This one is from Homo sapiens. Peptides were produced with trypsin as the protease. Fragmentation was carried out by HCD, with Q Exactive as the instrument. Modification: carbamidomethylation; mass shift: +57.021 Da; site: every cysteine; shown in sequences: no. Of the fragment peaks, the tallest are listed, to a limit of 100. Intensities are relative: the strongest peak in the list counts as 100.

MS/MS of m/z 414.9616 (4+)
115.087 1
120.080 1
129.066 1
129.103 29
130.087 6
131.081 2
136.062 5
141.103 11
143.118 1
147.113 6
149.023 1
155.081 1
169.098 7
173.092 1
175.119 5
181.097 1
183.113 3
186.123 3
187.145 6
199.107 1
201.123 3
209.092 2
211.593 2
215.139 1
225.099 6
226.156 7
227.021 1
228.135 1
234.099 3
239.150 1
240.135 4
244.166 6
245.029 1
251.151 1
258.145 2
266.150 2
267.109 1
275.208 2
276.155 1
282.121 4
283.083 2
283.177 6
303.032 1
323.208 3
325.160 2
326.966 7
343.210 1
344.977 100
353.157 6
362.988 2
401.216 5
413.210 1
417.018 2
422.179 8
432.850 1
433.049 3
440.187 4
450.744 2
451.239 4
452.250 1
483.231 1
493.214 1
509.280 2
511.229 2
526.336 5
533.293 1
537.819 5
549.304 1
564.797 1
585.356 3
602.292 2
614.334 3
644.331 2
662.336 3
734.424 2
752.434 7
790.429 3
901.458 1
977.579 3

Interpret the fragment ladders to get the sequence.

A precursor at m/z 414.9616 with charge 4+ means a neutral mass of 1655.817 Da.

Stepping through the y ions from the C-terminus, beginning from water plus a proton (19.018):
y1 147.113: +128.095 = K
y2 275.208: +128.095 = K
y4 533.293: +258.085 = perhaps E + E
y5 662.336: +129.043 = E
y6 790.429: +128.093 = K
How far from the last y ion to MH+? 866.40 = an unresolved gap

Stepping through the b ions from the N-terminus, beginning from a proton (1.007):
b2 225.099: +224.092 = possibly H + S (order not shown)
b3 282.121: +57.022 = G
b4 353.157: +71.036 = A
b5 440.187: +87.030 = S
b6 511.229: +71.042 = A

Across the two ladders, b 511.229 to the complement of y 790.429: 356.17 = an unresolved gap

What the steps support is [224.092]GASA[356.17]KE[258.085]KK; they leave the rest open.

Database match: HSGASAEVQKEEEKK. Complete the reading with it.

224.092 = HS (calculated 224.091)
356.17 = EVQ (calculated 356.170)
258.085 = EE (calculated 258.085)
Total: 1655.811 Da calculated, 1655.817 Da from the precursor.

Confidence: 0.99
Peak annotations:
147.113	y1 +K
275.208	y2 +K
533.293	y4 +EE
662.336	y5 +E
790.429	y6 +K
509.280	y8++ +VQ
225.099	b2 +HS
282.121	b3 +G
353.157	b4 +A
440.187	b5 +S
511.229	b6 +A
129.103	y1-H2O
130.087	y1-NH3
258.145	y4-H2O++
644.331	y5-H2O
901.458	y7-NH3
450.744	y7-H2O++
451.239	y7-NH3++
564.797	y9-H2O++
422.179	b5-H2O
211.593	b5-H2O++
493.214	b6-H2O
325.160	a4
483.231	a6